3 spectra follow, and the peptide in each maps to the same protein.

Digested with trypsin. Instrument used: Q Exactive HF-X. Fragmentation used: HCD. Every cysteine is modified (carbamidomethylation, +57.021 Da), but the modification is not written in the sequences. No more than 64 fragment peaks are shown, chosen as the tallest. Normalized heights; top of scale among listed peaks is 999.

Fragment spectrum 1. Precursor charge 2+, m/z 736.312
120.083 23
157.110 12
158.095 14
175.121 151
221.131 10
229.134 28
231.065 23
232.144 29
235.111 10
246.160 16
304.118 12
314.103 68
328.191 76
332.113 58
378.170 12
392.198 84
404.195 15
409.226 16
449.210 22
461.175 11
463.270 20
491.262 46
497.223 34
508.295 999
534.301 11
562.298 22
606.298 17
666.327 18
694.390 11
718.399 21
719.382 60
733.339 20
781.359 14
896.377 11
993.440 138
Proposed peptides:
1. DDTFPDDYVGDGR (prob. 0.99)
Fragment annotation: y1 = 175.121 | y9 = 993.440 | b3-18 = 314.103 | b3 = 332.113 | y9^2 = 497.223 | y2 = 232.144 | imm F = 120.083 | b2 = 231.065 | y6 = 666.327 | y4 = 404.195 | y1-17 = 158.095 | y7 = 781.359 | y1-18 = 157.110 | int. DYV = 378.170 | a3 = 304.118 | b4-18 = 461.175

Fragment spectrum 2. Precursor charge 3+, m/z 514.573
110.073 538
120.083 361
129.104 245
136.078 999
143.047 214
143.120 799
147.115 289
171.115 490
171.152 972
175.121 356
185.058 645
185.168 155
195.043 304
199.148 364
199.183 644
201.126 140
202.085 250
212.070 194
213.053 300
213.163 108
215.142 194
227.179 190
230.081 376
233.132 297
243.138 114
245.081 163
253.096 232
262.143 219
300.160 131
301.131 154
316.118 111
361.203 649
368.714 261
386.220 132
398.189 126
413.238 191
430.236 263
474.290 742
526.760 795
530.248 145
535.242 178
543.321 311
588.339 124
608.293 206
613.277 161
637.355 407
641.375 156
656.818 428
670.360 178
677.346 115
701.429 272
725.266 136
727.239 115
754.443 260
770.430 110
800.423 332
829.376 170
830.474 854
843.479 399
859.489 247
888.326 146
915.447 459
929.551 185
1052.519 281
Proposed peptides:
1. DNPYHDYYIWR (prob. 0.99)
Fragment annotation: imm Y = 136.078 | y7^2 = 526.760 | y3 = 474.290 | y2 = 361.203 | imm H = 110.073 | y6 = 915.447 | y9^2 = 656.818 | y4 = 637.355 | b2 = 230.081 | y1 = 175.121 | y5 = 800.423 | b2-17 = 213.053 | y7 = 1052.519 | a2 = 202.085 | y8^2 = 608.293 | b2-18 = 212.070 | b7-17 = 888.326 | b6-17 = 725.266 | int. PYH = 398.189

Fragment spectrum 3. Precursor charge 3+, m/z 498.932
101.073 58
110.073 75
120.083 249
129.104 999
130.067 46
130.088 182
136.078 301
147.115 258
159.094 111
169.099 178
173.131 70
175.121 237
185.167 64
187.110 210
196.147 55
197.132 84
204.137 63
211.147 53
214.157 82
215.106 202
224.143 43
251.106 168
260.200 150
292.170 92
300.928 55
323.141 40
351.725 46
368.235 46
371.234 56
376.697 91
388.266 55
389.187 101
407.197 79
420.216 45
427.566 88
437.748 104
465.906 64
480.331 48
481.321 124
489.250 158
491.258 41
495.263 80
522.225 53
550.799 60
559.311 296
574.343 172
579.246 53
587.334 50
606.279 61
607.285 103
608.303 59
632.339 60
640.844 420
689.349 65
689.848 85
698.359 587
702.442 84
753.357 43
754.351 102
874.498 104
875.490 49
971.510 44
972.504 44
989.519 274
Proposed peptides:
1. VDYKDGDKWQLK (prob. 0.99)
Fragment annotation: y1-18 = 129.104 | y11^2 = 698.359 | y10^2 = 640.844 | imm Y = 136.078 | y9^2 = 559.311 | y8 = 989.519 | y1 = 147.115 | a2 = 187.110 | b2 = 215.106 | y1-17 = 130.088 | y4 = 574.343 | y2 = 260.200 | imm W = 159.094 | y7^2 = 437.748 | y7 = 874.498 | int. YK = 292.170 | y10^3 = 427.566 | y11-17^2 = 689.848 | y5 = 702.442 | y8^2 = 495.263 | int. DYK = 407.197 | y11-18^2 = 689.349 | y11^3 = 465.906 | y9-17^2 = 550.799 | imm Q = 101.073 | y3-17 = 371.234 | int. DYKD = 522.225 | y5^2 = 351.725 | y8-18 = 971.510

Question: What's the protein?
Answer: Alpha,alpha-phosphotrehalase (treC, A0A1D2LT62, Brochothrix thermosphacta).

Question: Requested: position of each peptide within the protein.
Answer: DNPYHDYYIWR (119-129), DDTFPDDYVGDGR (207-219), VDYKDGDKWQLK (281-292).

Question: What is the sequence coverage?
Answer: The covered part amounts to 36 of 556 residues (6%).